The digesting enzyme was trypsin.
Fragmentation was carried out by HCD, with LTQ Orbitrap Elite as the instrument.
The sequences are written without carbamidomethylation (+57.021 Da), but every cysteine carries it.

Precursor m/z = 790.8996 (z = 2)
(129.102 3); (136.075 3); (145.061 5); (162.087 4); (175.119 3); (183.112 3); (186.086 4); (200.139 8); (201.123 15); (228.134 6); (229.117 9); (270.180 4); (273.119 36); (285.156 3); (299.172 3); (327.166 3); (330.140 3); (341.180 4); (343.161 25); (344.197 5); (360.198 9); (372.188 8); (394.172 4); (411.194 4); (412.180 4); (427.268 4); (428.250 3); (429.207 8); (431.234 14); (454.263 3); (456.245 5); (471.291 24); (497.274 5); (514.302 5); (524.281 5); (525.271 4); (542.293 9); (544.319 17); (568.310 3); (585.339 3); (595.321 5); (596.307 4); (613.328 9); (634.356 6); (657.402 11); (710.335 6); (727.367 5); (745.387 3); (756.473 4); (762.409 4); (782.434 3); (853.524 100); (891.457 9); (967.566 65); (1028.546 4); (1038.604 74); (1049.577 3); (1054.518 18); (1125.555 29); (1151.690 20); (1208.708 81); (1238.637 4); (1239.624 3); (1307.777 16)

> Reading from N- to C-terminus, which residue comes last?
Lysine, symbol K.

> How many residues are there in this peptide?
Residue count: 13.

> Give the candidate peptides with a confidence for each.
* DINIAYEQYPNLK: 99%

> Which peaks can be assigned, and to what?
y4 (471.291), y5 (634.356), y6 (762.409), y7 (891.457), y8 (1054.518), y9 (1125.555), y10 (1238.637), b2 (229.117), b3 (343.161), b4 (456.245), y1-H2O (129.102), y4-NH3 (454.263), y6-NH3 (745.387), a2 (201.123), a4 (428.250), int(NIA) (299.172), imm Y (136.075)

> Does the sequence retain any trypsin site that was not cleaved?
Zero missed sites.

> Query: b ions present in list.
b2, b3 and b4.